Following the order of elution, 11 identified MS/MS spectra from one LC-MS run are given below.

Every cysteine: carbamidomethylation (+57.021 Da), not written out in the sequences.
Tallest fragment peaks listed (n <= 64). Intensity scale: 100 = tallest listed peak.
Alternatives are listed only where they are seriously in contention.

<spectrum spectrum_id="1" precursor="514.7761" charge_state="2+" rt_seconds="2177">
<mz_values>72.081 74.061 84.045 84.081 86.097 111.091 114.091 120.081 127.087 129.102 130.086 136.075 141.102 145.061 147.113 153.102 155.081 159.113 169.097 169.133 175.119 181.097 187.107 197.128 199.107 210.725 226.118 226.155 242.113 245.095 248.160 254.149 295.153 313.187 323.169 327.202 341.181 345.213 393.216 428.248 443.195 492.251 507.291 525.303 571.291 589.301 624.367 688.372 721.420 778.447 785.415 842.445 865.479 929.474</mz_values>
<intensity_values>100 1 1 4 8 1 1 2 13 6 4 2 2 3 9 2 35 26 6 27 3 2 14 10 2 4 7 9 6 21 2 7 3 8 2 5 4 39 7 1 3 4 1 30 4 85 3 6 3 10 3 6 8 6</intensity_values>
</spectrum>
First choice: VSGPVPM[Oxidation]PTK
Confidence: very strong, 99%
Theoretical neutral mass: 1027.5372 Da; Mass error: +0.4 ppm
Matched peaks: 147.113 y(1); 248.160 y(2); 345.213 y(3); 492.251 y(4); 589.301 y(5); 295.153 y(5)^2; 688.372 y(6); 785.415 y(7); 393.216 y(7)^2; 842.445 y(8); 929.474 y(9); 187.107 b(2); 341.181 b(4); 129.102 y(1)-H2O; 130.086 y(1)-NH3; 327.202 y(3)-H2O; 428.248 y(4)-CH4SO; 525.303 y(5)-CH4SO; 571.291 y(5)-H2O; 624.367 y(6)-CH4SO; 721.420 y(7)-CH4SO; 778.447 y(8)-CH4SO; 865.479 y(9)-CH4SO; 169.097 b(2)-H2O; 226.118 b(3)-H2O; 323.169 b(4)-H2O; 159.113 a(2); 313.187 a(4); 127.087 internal GP-CO; 145.061 internal SG; 155.081 internal GP; 169.133 internal PV-CO; 181.097 internal PT-H2O; 197.128 internal PV; 199.107 internal PT; 242.113 internal SGP; 245.095 internal PM[Oxidation]; 254.149 internal GPV; 443.195 internal PM[Oxidation]PT; 72.081 Imm-V; 74.061 Imm-T; 84.081 Imm-K-NH3

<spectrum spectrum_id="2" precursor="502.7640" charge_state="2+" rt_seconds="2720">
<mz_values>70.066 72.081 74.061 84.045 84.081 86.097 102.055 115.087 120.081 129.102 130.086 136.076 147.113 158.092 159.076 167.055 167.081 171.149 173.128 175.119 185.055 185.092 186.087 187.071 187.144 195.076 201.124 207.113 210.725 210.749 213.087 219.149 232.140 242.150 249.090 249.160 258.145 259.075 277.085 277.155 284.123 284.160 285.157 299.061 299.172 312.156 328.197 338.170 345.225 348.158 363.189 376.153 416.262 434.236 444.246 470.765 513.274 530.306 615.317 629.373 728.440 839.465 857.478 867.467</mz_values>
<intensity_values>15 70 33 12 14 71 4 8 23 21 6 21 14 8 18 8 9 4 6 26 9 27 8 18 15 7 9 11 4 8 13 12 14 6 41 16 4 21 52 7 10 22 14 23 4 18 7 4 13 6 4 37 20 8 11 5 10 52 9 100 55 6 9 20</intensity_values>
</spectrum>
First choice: M[Oxidation]EVVNALGR
Confidence: very strong, 99%
Theoretical neutral mass: 1003.5121 Da; Mass error: +1.4 ppm
Matched peaks: 175.119 y(1); 232.140 y(2); 345.225 y(3); 416.262 y(4); 530.306 y(5); 629.373 y(6); 728.440 y(7); 857.478 y(8); 277.085 b(2); 376.153 b(3); 158.092 y(1)-NH3; 328.197 y(3)-NH3; 513.274 y(5)-NH3; 839.465 y(8)-H2O; 213.087 b(2)-CH4SO; 259.075 b(2)-H2O; 312.156 b(3)-CH4SO; 249.090 a(2); 348.158 a(3); 470.765 prec-CH4SO^2; 186.087 internal NA; 242.150 internal ALG; 285.157 internal VNA; 299.172 internal NAL; 72.081 Imm-V; 84.045 Imm-E-H2O; 86.097 Imm-L/I; 102.055 Imm-E

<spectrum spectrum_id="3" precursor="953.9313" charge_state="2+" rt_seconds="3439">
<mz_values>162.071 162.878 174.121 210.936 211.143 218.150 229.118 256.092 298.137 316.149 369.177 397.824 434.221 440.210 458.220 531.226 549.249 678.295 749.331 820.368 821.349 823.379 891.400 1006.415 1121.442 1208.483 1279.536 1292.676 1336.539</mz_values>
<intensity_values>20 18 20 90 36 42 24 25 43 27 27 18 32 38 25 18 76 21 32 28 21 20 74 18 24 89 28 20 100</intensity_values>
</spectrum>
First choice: AAIDSLGASDDAAAEDTDAK
Confidence: very strong, 99%
Theoretical neutral mass: 1905.8440 Da; Mass error: +2.1 ppm
Matched peaks: 218.150 y(2); 434.221 y(4); 549.249 y(5); 678.295 y(6); 749.331 y(7); 820.368 y(8); 891.400 y(9); 1006.415 y(10); 1121.442 y(11); 1208.483 y(12); 1279.536 y(13); 1336.539 y(14); 458.220 b(5); 316.149 y(3)-NH3; 440.210 b(5)-H2O; 229.118 internal ID

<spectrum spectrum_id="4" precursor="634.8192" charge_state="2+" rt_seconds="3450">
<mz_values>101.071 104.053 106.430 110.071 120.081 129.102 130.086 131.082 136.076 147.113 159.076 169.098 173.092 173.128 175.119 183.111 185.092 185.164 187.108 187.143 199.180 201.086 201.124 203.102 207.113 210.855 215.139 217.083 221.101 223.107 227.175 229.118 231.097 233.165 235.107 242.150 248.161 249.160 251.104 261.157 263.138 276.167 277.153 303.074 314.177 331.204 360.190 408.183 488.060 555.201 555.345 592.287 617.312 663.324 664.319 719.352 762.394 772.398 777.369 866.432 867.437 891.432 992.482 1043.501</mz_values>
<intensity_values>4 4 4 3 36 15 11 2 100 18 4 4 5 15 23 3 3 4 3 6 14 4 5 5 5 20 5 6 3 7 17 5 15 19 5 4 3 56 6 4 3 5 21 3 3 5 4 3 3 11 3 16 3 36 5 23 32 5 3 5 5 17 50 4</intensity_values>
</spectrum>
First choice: YLTEVACTGVR
Confidence: very strong, 99%
Theoretical neutral mass: 1267.6231 Da; Mass error: +0.6 ppm
Matched peaks: 175.119 y(1); 331.204 y(3); 592.287 y(5); 663.324 y(6); 762.394 y(7); 891.432 y(8); 992.482 y(9); 277.153 b(2); 314.177 y(3)-NH3; 360.190 b(3)-H2O; 249.160 a(2); 131.082 internal TG-CO; 159.076 internal TG; 187.143 internal LT-CO; 201.124 internal EV-CO; 203.102 internal TE-CO; 215.139 internal LT; 229.118 internal EV; 231.097 internal TE; 136.076 Imm-Y

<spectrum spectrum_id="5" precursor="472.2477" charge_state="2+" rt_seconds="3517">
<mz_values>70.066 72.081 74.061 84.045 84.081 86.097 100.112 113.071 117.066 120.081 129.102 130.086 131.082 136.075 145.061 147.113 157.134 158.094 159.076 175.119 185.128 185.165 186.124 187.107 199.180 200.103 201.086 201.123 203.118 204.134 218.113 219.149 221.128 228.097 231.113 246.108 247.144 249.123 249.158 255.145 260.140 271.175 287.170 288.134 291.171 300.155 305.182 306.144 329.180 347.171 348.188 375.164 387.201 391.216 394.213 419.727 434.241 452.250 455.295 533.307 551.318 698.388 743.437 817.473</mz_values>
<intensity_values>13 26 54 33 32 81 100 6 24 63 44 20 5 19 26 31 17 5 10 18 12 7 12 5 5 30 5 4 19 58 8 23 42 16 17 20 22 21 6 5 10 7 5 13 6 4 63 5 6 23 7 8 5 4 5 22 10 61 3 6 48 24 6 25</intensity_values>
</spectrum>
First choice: SGTFVFTGK
Confidence: very strong, 99%
Theoretical neutral mass: 942.4811 Da; Mass error: -0.2 ppm
Matched peaks: 147.113 y(1); 204.134 y(2); 305.182 y(3); 452.250 y(4); 551.318 y(5); 698.388 y(6); 145.061 b(2); 246.108 b(3); 129.102 y(1)-H2O; 130.086 y(1)-NH3; 186.124 y(2)-H2O; 187.107 y(2)-NH3; 287.170 y(3)-H2O; 434.241 y(4)-H2O; 533.307 y(5)-H2O; 391.216 y(7)-H2O^2; 419.727 y(8)-H2O^2; 228.097 b(3)-H2O; 375.164 b(4)-H2O; 117.066 a(2); 218.113 a(3); 131.082 internal GT-CO; 159.076 internal GT; 219.149 internal FV-CO; 221.128 internal TF-CO; 231.113 internal TF-H2O; 247.144 internal FV; 249.123 internal TF; 288.134 internal GTF-H2O; 306.144 internal GTF; 394.213 internal FVF; 72.081 Imm-V; 74.061 Imm-T; 84.081 Imm-K-NH3; 120.081 Imm-F

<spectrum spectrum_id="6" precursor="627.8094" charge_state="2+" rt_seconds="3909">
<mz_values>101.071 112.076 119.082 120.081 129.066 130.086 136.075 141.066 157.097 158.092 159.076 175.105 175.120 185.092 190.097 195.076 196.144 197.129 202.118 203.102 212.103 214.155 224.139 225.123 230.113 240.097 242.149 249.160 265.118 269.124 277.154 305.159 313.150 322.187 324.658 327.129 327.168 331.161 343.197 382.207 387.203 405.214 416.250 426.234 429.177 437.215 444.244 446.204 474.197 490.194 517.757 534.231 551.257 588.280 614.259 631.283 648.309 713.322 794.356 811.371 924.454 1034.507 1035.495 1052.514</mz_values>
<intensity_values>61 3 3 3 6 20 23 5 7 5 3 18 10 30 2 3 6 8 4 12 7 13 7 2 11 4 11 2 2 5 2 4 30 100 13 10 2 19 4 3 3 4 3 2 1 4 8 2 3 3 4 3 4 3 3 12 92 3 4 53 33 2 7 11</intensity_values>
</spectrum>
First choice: TTQLYPNDFR
Confidence: very strong, 99%
Theoretical neutral mass: 1253.6041 Da; Mass error: +0.2 ppm
Matched peaks: 175.120 y(1); 322.187 y(2); 437.215 y(3); 551.257 y(4); 648.309 y(5); 324.658 y(5)^2; 811.371 y(6); 924.454 y(7); 1052.514 y(8); 203.102 b(2); 331.161 b(3); 444.244 b(4); 158.092 y(1)-NH3; 305.159 y(2)-NH3; 534.231 y(4)-NH3; 631.283 y(5)-NH3; 1034.507 y(8)-H2O; 1035.495 y(8)-NH3; 517.757 y(8)-H2O^2; 185.092 b(2)-H2O; 313.150 b(3)-H2O; 426.234 b(4)-H2O; 175.105 a(2); 416.250 a(4); 202.118 internal TQ-CO; 212.103 internal PN; 214.155 internal QL-CO; 230.113 internal TQ; 242.149 internal QL; 249.160 internal LY-CO; 277.154 internal LY; 327.129 internal PND; 343.197 internal TQL; 405.214 internal QLY; 474.197 internal PNDF; 490.194 internal YPND; 101.071 Imm-Q; 120.081 Imm-F; 136.075 Imm-Y

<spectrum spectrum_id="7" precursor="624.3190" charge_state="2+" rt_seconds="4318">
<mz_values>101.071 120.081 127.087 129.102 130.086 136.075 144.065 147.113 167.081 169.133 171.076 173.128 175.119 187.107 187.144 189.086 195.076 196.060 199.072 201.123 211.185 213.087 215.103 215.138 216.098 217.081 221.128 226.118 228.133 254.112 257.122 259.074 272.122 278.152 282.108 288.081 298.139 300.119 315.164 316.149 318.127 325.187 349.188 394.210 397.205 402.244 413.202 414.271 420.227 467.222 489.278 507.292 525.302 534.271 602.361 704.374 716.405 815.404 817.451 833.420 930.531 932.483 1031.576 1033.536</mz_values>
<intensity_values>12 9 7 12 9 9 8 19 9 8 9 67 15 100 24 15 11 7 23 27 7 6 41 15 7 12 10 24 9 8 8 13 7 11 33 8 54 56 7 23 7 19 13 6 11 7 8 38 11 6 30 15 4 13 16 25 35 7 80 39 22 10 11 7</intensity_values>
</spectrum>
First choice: DVTVEGINAAMK
Confidence: very strong, 99%
Theoretical neutral mass: 1246.6227 Da; Mass error: +0.6 ppm
Matched peaks: 147.113 y(1); 278.152 y(2); 349.188 y(3); 420.227 y(4); 534.271 y(5); 704.374 y(7); 833.420 y(8); 932.483 y(9); 1033.536 y(10); 215.103 b(2); 316.149 b(3); 129.102 y(1)-H2O; 130.086 y(1)-NH3; 815.404 y(8)-H2O; 298.139 b(3)-H2O; 397.205 b(4)-H2O; 187.107 a(2); 257.122 internal NAA

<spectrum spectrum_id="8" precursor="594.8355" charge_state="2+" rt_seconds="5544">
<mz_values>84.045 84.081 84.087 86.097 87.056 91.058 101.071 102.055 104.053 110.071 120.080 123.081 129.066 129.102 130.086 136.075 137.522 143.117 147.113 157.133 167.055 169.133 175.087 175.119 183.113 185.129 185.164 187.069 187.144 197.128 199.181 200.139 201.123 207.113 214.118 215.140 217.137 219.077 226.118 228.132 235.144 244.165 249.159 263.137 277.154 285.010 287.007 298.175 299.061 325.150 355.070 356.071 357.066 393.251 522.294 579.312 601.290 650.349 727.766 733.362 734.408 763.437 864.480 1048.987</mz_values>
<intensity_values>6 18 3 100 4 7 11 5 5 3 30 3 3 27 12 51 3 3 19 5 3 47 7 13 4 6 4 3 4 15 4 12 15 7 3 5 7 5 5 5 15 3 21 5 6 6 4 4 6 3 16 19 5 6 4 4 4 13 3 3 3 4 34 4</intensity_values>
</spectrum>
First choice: GAPVTLAGEFVK
Confidence: very strong, 99%
Theoretical neutral mass: 1187.6550 Da; Mass error: +1.2 ppm
Matched peaks: 147.113 y(1); 393.251 y(3); 522.294 y(4); 579.312 y(5); 650.349 y(6); 763.437 y(7); 864.480 y(8); 129.066 b(2); 226.118 b(3); 129.102 y(1)-H2O; 130.086 y(1)-NH3; 101.071 a(2); 298.175 internal PVT; 84.045 Imm-E-H2O; 84.081 Imm-K-NH3; 86.097 Imm-L/I; 102.055 Imm-E; 120.080 Imm-F

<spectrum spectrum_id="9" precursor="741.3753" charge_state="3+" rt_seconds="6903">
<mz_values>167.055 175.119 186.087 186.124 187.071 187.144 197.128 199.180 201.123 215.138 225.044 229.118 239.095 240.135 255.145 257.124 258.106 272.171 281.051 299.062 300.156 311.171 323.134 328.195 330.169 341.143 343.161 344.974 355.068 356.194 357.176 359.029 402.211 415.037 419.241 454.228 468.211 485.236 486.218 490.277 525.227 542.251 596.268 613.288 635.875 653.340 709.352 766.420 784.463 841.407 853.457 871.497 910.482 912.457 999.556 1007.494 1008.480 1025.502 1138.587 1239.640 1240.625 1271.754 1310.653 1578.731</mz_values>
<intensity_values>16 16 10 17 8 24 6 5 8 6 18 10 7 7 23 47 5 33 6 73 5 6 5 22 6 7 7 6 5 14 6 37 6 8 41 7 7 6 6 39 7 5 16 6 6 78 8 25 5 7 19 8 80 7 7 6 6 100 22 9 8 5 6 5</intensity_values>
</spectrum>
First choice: AANVEGAIDAATIDGSLYAFPR
Confidence: very strong, 99%
Theoretical neutral mass: 2221.1015 Da; Mass error: +1.2 ppm
Matched peaks: 175.119 y(1); 272.171 y(2); 419.241 y(3); 490.277 y(4); 653.340 y(5); 766.420 y(6); 853.457 y(7); 910.482 y(8); 1025.502 y(9); 1138.587 y(10); 1239.640 y(11); 1310.653 y(12); 257.124 b(3); 356.194 b(4); 485.236 b(5); 542.251 b(6); 613.288 b(7); 841.407 b(9); 255.145 y(2)-NH3; 402.211 y(3)-NH3; 1007.494 y(9)-H2O; 1008.480 y(9)-NH3; 468.211 b(5)-NH3; 525.227 b(6)-NH3; 596.268 b(7)-NH3; 709.352 b(8)-NH3; 328.195 a(4); 186.087 internal AN; 187.071 internal EG; 187.144 internal TI-CO; 197.128 internal TI-H2O; 201.123 internal SL; 215.138 internal TI; 229.118 internal VE; 258.106 internal EGA; 300.156 internal AID; 343.161 internal NVE; 357.176 internal VEGA

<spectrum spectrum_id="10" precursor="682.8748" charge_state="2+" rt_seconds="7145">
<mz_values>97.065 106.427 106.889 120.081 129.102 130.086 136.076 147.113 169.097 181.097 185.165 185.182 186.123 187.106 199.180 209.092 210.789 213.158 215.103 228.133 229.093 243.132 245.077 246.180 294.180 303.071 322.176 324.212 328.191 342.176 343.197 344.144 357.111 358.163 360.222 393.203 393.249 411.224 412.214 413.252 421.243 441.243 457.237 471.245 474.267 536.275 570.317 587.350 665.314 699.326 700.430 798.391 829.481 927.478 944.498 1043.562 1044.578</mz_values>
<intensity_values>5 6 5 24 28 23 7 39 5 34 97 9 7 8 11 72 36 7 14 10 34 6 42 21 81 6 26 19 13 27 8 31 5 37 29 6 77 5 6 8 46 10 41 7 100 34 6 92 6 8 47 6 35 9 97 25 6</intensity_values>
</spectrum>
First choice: [Gln->pyro-Glu]-QPIVDEIINNVK
Confidence: very strong, 99%
Theoretical neutral mass: 1363.7347 Da; Mass error: +0.2 ppm
Matched peaks: 147.113 y(1); 246.180 y(2); 360.222 y(3); 474.267 y(4); 587.350 y(5); 700.430 y(6); 829.481 y(7); 944.498 y(8); 1043.562 y(9); 209.092 b(2); 322.176 b(3); 421.243 b(4); 536.275 b(5); 665.314 b(6); 129.102 y(1)-H2O; 130.086 y(1)-NH3; 343.197 y(3)-NH3; 457.237 y(4)-NH3; 570.317 y(5)-NH3; 927.478 y(8)-NH3; 181.097 a(2); 294.180 a(3); 393.249 a(4); 185.165 internal IV-CO; 187.106 internal VD-CO; 213.158 internal IV; 215.103 internal VD; 228.133 internal IN; 229.093 internal NN; 243.132 internal EI; 245.077 internal DE; 342.176 internal INN; 344.144 internal VDE; 358.163 internal DEI; 441.243 internal INNV; 471.245 internal DEII

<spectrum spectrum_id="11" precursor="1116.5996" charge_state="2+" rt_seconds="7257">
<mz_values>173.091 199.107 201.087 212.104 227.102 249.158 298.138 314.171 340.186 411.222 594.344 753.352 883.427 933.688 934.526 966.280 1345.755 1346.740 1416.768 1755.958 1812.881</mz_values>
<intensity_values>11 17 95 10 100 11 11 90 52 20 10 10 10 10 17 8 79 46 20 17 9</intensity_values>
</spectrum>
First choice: AELYPEIAPNTVNNFISLVK
Confidence: strong, 90%
Theoretical neutral mass: 2231.1838 Da; Mass error: +0.4 ppm
Matched peaks: 934.526 y(8); 1345.755 y(12); 1416.768 y(13); 1755.958 y(16); 201.087 b(2); 314.171 b(3); 173.091 a(2); 199.107 internal PE-CO; 212.104 internal PN; 227.102 internal PE; 340.186 internal PEI; 411.222 internal PEIA

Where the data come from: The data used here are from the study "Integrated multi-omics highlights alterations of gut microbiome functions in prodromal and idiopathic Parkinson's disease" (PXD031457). Sample details: organism: human gut metagenome; material: feces; clinical group: idiopathic REM sleep behaviour disorder. The sample was digested using trypsin. The data come from Q Exactive HF.